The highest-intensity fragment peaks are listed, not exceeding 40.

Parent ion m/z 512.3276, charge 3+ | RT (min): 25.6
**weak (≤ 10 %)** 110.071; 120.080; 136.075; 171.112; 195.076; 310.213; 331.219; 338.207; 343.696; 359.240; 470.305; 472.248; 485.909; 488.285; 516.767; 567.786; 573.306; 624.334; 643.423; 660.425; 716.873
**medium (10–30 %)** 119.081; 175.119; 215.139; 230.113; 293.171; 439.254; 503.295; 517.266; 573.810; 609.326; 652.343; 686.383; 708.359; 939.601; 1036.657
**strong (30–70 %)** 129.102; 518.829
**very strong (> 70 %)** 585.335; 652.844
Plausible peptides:
* SKGIIPPAKLELIR (very likely)
PTMs: none; Molecular formula: C71H127N19O18; Error: +0.2 ppm; Backbone bonds with an ion: 5 of 13; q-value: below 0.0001; Organism: Akkermansia muciniphila; Observed mass: 1533.961 Da; Order taken from the database: S1-K2, G3-I5, P7-K9, L10-I13
Marked peaks: 175.119 [y1]; 643.423 [y5]; 939.601 [y8]; 470.305 [y8^2+]; 1036.657 [y9]; 518.829 [y9^2+]; 660.425 [y12^2+]

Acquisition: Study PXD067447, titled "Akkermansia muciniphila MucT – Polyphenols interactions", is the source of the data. Source organism: Akkermansia muciniphila ATCC BAA-835. Experimental condition: strain: MucT (ATCC BAA-835); material: cells; medium: basal medium; treatment: vehicle control; time: 21 h. The digest was prepared with trypsin. Instrument and fragmentation method: Orbitrap Exploris 480, HCD.